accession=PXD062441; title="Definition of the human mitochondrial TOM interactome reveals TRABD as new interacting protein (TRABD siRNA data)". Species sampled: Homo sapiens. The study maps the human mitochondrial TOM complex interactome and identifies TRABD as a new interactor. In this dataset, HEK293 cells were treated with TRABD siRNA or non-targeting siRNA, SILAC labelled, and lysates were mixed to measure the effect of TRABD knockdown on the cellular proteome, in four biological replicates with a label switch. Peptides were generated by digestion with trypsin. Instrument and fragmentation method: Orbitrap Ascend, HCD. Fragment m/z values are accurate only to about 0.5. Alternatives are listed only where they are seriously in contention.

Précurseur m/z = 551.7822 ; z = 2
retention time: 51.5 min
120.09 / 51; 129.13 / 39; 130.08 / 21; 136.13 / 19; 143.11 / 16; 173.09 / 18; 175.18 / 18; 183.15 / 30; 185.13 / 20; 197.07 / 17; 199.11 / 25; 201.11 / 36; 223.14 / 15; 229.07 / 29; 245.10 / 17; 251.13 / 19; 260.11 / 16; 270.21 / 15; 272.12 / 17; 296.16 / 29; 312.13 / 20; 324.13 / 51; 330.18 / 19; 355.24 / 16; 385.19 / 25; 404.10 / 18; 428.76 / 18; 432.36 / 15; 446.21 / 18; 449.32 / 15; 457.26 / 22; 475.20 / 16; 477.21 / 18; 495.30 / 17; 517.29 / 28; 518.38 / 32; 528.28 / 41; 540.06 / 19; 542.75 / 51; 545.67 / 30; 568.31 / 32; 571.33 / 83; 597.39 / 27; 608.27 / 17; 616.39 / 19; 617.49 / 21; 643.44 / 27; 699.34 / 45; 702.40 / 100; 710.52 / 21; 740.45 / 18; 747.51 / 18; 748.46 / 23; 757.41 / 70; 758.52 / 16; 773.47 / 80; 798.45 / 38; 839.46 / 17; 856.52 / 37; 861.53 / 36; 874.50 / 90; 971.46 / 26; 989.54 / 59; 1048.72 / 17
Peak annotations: y1 = 185.13, a2 = 201.11, b2 = 229.07, y2 = 272.12, b3-H2O = 312.13, b3 = 330.18, y3 = 385.19, y8 2+ = 495.30, precursor-H2O 2+ = 542.75, y4 = 571.33, y5 = 702.40, y6 = 773.47, y7 = 874.50, y8-H2O = 971.46, y8 = 989.54
Candidates:
* LDTAMWLSR[Label:13C(6)15N(4)], probability 0.99
Modifications: a heavy SILAC label on R9; Precursor mass error: -1.6 ppm; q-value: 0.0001; Protein match: Transmembrane protein 33 (TMEM33, P57088); Residues the ladder does not order: none